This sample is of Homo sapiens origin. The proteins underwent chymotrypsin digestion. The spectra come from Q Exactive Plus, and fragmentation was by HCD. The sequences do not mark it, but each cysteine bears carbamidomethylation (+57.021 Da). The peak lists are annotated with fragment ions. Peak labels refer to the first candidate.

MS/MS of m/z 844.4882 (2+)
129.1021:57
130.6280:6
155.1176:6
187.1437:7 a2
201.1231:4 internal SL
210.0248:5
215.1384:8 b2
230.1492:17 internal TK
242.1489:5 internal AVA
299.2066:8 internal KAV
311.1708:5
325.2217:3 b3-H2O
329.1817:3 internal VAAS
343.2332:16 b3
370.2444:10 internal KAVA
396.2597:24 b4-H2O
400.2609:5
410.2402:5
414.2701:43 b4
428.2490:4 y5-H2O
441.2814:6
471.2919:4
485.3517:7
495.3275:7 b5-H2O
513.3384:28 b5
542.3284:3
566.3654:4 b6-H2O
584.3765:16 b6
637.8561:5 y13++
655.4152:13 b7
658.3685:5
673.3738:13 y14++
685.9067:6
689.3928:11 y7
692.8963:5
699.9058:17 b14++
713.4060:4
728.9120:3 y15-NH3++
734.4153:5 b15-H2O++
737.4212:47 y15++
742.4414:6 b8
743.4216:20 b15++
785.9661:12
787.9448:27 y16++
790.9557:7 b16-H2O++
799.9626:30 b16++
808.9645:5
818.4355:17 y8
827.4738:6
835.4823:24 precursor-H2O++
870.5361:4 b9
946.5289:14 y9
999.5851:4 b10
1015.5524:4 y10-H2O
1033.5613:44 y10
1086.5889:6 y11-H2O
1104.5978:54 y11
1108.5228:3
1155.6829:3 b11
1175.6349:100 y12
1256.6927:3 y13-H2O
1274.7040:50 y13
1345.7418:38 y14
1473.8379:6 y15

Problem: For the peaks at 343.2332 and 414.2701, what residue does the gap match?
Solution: The gap amounts to 71.0369; the matching residue is alanine (A) at residue mass 71.0371.

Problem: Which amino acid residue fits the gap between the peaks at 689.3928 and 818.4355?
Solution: Taking the difference yields 129.0427, in agreement with glutamate (E), residue mass 129.0426.

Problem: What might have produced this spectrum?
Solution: ITKAVAASKERSGVSLA [99%]

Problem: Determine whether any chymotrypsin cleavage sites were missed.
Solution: The peptide has 1, after L16.